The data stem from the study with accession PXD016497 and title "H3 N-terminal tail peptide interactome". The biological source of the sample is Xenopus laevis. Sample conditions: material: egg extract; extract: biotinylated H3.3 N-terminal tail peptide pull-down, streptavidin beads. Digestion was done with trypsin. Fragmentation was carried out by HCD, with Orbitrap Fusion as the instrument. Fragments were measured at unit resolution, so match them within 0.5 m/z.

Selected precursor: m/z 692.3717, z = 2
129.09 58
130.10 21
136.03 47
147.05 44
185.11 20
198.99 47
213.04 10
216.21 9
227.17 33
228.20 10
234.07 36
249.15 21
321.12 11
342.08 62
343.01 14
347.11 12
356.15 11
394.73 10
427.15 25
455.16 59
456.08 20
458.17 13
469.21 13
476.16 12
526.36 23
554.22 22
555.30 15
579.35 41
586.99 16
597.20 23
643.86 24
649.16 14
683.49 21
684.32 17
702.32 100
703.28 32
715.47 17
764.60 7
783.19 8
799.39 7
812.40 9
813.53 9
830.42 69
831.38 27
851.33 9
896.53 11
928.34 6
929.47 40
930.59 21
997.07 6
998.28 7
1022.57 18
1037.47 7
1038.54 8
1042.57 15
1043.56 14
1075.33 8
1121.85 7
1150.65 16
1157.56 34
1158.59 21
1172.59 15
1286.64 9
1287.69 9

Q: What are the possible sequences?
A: PEDLVKPEELSK [very high]

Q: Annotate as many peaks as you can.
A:
* 129.09 = y1-H2O
* 147.05 = y1
* 198.99 = a2
* 227.17 = b2
* 234.07 = y2
* 342.08 = b3
* 347.11 = y3
* 427.15 = a4
* 455.16 = b4
* 456.08 = b4 M+1
* 458.17 = y4-H2O
* 476.16 = y4
* 554.22 = b5
* 579.35 = y10(2+)
* 643.86 = y11(2+)
* 683.49 = prec-H2O(2+)
* 702.32 = y6
* 703.28 = y6 M+1
* 812.40 = y7-H2O
* 830.42 = y7
* 831.38 = y7 M+1
* 929.47 = y8
* 930.59 = y8 M+1
* 1037.47 = b9
* 1042.57 = y9
* 1150.65 = b10
* 1157.56 = y10
* 1158.59 = y10 M+1
* 1286.64 = y11

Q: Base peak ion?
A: The signal at m/z 702.32 corresponds to y6, namely the last 6 residues (PEELSK), charge 1+.

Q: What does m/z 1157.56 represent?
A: The peak at m/z 1157.56 is the ion y10, which here means the last 10 residues (DLVKPEELSK), charge 1+.

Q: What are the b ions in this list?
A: b2, b3, b4, b5, b9 and b10.

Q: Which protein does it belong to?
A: Pre-mRNA-processing factor 19 (prpf19.L, A0A8J0U7D6), residues 195 to 206 (other genes whose proteins hold it: 2).